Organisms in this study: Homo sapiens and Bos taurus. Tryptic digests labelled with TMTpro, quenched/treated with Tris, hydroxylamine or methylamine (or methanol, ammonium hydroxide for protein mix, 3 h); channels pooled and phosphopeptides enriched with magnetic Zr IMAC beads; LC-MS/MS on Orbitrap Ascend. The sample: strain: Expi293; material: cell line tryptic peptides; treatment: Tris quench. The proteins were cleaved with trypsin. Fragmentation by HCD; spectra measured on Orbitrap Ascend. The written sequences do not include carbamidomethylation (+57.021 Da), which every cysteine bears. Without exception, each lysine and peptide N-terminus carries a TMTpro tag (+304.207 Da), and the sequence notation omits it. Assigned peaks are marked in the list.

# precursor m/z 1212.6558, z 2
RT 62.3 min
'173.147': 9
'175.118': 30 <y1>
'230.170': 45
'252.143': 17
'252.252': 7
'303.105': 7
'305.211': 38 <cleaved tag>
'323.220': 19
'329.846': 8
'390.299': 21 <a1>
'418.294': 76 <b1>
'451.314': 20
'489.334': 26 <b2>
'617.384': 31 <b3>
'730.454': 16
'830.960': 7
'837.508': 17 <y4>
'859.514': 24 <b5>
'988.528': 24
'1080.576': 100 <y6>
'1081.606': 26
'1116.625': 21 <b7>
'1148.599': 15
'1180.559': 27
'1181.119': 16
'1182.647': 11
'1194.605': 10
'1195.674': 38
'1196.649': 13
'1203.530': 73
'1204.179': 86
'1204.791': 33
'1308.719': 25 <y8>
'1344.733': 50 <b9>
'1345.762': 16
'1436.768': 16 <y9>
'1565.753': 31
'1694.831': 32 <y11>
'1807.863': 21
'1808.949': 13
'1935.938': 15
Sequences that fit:
1) IAQLEEQLDNETKER [confident, 99%]
Mods: only the fixed ones
Chemical formula: C91[13C]14H176N24[15N]4O36
Monoisotopic mass: 2423.3153 Da
Precursor mass error: -7.5 ppm
Observed mass: 2423.297 Da
Residues whose order the peaks leave open: L8-D9, N10-E11, T12-E14